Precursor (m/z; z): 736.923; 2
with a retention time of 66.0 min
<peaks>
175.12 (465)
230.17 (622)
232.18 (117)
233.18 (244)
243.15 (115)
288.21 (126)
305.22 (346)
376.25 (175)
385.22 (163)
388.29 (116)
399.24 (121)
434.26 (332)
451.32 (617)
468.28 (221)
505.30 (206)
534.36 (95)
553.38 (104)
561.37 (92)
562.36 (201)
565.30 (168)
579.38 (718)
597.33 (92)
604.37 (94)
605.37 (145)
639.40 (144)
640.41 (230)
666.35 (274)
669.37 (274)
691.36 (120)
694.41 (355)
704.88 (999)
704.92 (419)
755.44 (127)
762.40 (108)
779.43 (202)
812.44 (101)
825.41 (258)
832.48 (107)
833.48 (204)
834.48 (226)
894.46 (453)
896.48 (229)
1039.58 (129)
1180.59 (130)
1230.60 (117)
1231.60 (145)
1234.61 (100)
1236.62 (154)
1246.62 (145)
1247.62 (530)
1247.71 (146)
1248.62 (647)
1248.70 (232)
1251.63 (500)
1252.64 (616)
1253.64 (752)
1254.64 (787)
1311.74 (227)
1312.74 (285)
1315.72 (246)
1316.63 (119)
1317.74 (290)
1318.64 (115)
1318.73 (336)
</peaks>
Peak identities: 305.22 -> intact tag, 434.26 -> b1, 451.32 -> y1, 561.37 -> y2-H2O, 562.36 -> y2-NH3, 565.30 -> b2, 579.38 -> y2, 666.35 -> b3, 694.41 -> y3, 779.43 -> b4, 894.46 -> b5, 1039.58 -> y6
Peptide: (tmtpro)-EMTLDQK(tmtpro), 99%
Elemental formula: C51[13C]14H111N11[15N]4O20S; Monoisotopic mass: 1471.8202 Da; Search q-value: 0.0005; Protein: Microtubule-associated protein 1A (Map1a, Q9QYR6); Protein positions: 1573-1579; Neutral mass: 1471.831 Da

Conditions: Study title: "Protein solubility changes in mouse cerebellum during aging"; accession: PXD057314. Sample origin: Mus musculus. Recorded for this sample: run type: fraction series; material: cerebellum; fraction: 64. Enzyme used for proteolysis: trypsin. MS/MS on Orbitrap Exploris 480, fragmentation by HCD.